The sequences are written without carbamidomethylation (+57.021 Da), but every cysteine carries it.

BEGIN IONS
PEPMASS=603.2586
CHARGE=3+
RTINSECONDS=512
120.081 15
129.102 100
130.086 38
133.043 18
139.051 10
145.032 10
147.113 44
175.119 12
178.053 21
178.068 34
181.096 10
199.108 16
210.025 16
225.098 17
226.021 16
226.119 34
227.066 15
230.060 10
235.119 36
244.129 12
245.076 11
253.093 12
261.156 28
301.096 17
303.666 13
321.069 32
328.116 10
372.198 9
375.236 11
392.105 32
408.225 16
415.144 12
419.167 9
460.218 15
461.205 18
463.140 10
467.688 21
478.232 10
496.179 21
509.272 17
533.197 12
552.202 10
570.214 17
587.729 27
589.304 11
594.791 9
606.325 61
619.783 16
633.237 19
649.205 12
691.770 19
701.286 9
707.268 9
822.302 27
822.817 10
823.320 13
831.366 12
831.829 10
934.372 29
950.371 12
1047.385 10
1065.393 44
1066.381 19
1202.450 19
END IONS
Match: (fo)-TDTSHHDQDHPTFNK
How sure: 90%
Mods: formylation on the N-terminus | Elemental formula: C75H106N24O29 | Calculated mass: 1806.7558 Da | Matched intensity: 61% | Backbone bonds with an ion: 11 of 14 | Source protein: Alpha-1-antitrypsin (SERPINA1, P01009)
Ion assignments:
120.081	immonium F
129.102	y1-H2O
130.086	y1-NH3
147.113	y1
181.096	internal PT-H2O
199.108	internal PT
225.098	internal SH
227.066	b2-H2O
235.119	internal HP
244.129	y2-NH3
245.076	b2
253.093	internal HD
261.156	y2
303.666	y5++
328.116	b3-H2O
372.198	y6++
408.225	y3
415.144	b4-H2O
460.218	internal PTFN
496.179	internal HDQD
509.272	y4
533.197	b9++
552.202	b5-H2O
570.214	b5
589.304	y5-NH3
606.325	y5
619.783	y10++
691.770	b12-H2O++
707.268	b6
822.302	b7
822.817	b14-NH3++
823.320	b14-NH3++ M+1
950.371	b8
1047.385	b9-H2O
1065.393	b9
1202.450	b10

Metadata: The sample was taken from Homo sapiens. Sample details: material: serum; clinical group: HLA-conferred type 1 diabetes risk; time: time of delivery. Cleaved with trypsin. For these measurements the instrument was Q Exactive HF and fragmentation was done by HCD.